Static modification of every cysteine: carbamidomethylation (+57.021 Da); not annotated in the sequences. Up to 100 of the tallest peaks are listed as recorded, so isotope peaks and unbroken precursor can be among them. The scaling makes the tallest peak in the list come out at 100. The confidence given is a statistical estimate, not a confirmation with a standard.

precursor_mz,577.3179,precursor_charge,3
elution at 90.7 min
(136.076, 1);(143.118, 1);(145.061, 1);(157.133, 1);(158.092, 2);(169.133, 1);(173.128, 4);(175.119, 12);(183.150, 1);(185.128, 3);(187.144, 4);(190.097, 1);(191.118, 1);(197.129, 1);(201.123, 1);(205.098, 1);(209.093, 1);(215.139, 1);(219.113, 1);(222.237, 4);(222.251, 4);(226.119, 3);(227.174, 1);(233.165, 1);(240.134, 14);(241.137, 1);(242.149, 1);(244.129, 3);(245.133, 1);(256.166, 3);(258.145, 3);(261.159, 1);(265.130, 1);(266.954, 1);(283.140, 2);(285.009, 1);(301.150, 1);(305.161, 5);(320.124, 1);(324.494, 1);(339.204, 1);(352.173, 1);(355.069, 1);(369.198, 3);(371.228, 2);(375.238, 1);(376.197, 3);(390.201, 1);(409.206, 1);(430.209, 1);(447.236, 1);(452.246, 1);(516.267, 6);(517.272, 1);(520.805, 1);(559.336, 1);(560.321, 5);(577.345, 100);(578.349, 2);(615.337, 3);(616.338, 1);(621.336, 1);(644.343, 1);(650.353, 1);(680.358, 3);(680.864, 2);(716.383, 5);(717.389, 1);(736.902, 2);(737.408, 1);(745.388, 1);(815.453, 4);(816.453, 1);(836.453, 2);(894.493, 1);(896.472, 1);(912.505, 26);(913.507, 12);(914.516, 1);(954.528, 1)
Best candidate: [+43.0058]-TLLFGDKPVTVFGHR
Probability correct: 0.90
Competing matches: none
Molecular formula: C80H124N22O21; Calculated mass: 1728.9311 Da; Precursor mass error: +0.4 ppm; Intensity explained: 43%; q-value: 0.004
Peak labels:
y8 912.505
b2-18 240.134
y8 iso1 913.507
y1 175.119
y4 516.267
y6 716.383
y7 815.453
internal VT-28 173.128
y5 615.337
y12(2+) 680.358
b2 258.145
y3 369.198
internal DK 244.129
y1-17 158.092
y13(2+) 736.902
y12(2+) iso1 680.864
b3 371.228
internal FGD 320.124
y13(2+) iso1 737.408
internal VT 201.123
internal PV-28 169.133
internal LF-28 233.165
y8-18 894.493
y4 iso1 517.272
y9(2+) 520.805
y8 iso2 914.516
b1 145.061
y5 iso1 616.338
internal GDK 301.150
y6 iso1 717.389
y3-17 352.173
b2-18 iso1 241.137
y7 iso1 816.453
internal LF 261.159
internal LL 227.174
internal DK iso1 245.133
internal FG 205.098
internal PV 197.129

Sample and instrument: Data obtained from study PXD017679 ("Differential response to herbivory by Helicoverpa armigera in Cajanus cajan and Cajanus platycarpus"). Sample species: Cajanus cajan. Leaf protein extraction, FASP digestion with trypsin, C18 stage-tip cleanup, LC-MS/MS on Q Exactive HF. Recorded for this sample: material: leaf. The digestion used trypsin. Data were collected on Q Exactive HF.